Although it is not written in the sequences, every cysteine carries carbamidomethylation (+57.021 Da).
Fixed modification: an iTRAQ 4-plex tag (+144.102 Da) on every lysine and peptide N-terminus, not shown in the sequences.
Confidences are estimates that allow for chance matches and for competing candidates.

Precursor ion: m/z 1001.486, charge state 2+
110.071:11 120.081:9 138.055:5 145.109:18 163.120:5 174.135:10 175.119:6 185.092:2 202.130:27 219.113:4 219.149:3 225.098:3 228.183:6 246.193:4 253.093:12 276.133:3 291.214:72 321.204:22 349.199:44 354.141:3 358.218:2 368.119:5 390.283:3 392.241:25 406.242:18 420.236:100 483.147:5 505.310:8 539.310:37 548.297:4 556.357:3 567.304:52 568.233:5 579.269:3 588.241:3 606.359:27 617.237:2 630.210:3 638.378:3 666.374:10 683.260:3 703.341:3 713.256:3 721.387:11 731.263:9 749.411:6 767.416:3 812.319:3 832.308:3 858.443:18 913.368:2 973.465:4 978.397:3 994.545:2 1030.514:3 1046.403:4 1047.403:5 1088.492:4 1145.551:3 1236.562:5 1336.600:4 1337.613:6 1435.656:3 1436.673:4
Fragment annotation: H immonium (110.071), F immonium (120.081), cleaved tag (145.109), a1 (174.135), b1 (202.130), int FA (219.113), int DH-CO (225.098), int DH (253.093), y1 (291.214), a2 (321.204), b2 (349.199), int HDT (354.141), int DDH (368.119), a3 (392.241), y2 (406.242), b3 (420.236), int DDHD (483.147), y3 (505.310), a4 (539.310), b4 (567.304), y4 (606.359), a5 (638.378), b5 (666.374), y5 (721.387), b6-H2O (749.411), b6 (767.416), y6 (858.443), y7 (973.465), y8 (1088.492), y10 (1336.600), y10 M+1 (1337.613)
Candidate sequences: {"GFAFVTFDDHDTVDK": 0.90}
Matched intensity: 83%; Backbone bonds with an ion: 14 of 14; Precursor neutral mass: 2000.957 Da; Stretches of unproven order: none

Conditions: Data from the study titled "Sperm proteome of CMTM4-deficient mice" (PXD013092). This one is from Mus musculus. Recorded for this sample: material: sperm; itraq mix: Cmtm4 knockout and wild type. Protein digestion was performed with trypsin. Run on Q Exactive.